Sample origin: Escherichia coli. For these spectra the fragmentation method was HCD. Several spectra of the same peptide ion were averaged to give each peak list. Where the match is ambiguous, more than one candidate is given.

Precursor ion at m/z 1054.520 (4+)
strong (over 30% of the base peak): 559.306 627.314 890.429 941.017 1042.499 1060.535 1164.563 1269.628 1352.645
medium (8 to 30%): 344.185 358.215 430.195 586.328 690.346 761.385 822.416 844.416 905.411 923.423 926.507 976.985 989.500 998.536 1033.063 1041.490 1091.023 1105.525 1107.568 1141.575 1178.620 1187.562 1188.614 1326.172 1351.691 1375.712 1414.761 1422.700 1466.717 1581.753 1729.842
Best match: AMFEETTLSLNDLVLPIFVEEEIDDYKAVEAMPGVMR
Reliability: confident, 99%
Modified residues: none | Bond coverage: 16 of 36 | Order not fixed by the main ion series: A1-L8, S9-L13, P16-I17, E20-I23, Y26-K27, P33-R37
Identified fragments: 358.215 [int. PIF], 430.195 [int. SLND], 559.306 [y5+], 586.328 [int. PIFVE], 690.346 [y6+], 761.385 [y7+], 890.429 [y8+], 905.411 [b8-H2O+], 923.423 [b8+], 989.500 [y9+], 1041.490 [y18++], 1060.535 [y10+], 1091.023 [y19++], 1105.525 [b10-H2O+], 1164.563 [y20++], 1269.628 [y22++], 1326.172 [y23++], 1351.691 [y12+], 1375.712 [y24++], 1466.717 [y13+], 1581.753 [y14+]